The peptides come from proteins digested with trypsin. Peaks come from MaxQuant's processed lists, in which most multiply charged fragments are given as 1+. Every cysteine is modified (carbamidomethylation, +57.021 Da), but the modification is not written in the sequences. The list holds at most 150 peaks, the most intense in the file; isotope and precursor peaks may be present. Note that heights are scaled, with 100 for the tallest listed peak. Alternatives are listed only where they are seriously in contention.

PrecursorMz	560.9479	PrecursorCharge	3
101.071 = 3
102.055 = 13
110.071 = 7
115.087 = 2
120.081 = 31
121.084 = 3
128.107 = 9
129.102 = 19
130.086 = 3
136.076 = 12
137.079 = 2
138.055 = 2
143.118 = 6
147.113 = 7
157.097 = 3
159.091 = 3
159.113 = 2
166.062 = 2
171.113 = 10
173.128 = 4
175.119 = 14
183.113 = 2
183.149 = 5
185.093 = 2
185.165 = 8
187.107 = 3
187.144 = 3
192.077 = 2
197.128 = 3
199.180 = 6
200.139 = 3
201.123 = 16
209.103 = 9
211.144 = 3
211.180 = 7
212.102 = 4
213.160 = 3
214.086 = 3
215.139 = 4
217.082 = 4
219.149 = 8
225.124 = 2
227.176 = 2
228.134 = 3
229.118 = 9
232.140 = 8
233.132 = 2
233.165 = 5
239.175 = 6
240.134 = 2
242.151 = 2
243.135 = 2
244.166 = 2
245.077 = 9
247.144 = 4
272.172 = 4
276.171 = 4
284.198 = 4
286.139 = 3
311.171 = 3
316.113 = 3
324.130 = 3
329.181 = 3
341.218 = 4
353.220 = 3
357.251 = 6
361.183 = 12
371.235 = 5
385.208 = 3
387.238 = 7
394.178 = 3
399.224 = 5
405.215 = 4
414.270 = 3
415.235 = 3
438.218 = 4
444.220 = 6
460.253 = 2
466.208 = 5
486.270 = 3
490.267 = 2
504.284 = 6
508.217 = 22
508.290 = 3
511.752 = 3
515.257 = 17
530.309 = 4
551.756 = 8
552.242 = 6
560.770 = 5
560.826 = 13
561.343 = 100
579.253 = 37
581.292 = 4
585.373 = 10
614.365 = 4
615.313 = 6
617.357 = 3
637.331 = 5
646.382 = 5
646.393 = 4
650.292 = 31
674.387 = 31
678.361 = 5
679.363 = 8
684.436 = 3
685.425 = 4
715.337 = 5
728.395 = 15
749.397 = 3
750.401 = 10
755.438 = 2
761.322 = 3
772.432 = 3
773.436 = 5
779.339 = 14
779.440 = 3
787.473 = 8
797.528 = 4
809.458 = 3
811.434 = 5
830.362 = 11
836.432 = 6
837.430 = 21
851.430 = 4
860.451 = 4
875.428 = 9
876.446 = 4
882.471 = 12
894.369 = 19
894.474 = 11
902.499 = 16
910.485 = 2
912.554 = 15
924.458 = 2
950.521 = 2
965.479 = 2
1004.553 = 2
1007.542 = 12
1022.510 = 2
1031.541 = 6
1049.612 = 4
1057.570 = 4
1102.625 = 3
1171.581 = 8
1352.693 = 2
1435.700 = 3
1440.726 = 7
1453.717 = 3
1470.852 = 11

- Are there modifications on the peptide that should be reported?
  Yes; oxidation on M12.

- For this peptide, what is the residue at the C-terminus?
  Arginine, symbol R.

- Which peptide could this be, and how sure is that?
  FKEVGLLDEAAM[Oxidation]EGR
Posterior probability: 98%
Alternatives: nothing close

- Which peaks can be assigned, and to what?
  y1 +R 175.119 | y2 +G 232.140 | y3 +E 361.183 | y4 +M[Oxidation] 508.217 | y5 +A 579.253 | y6 +A 650.292 | y7 +E 779.339 | y8 +D 894.369 | b2 +FK 276.171 | b3 +E 405.215 | b4 +V 504.284 | b6 +GL 674.387 | b7 +L 787.473 | b8 +D 902.499 | b9 +E 1031.541 | y4-CH4SO 444.220 | y5-CH4SO 515.257 | y7-CH4SO 715.337 | y7-H2O 761.322 | y8-CH4SO 830.362 | b4-H2O 486.270 | b6-NH3++ 329.181 | a6 646.393 | int(GLL) 284.198 | int(EVG) 286.139 | int(DEA) 316.113 | int(EVGL) 399.224 | immonium E 102.055 | immonium F 120.081 | immonium F isotope 121.084

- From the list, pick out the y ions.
  y1, y2, y3, y4, y5, y6, y7 and y8.

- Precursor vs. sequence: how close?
  With a calculated m/z of 560.9469, the error comes to +1.8 ppm.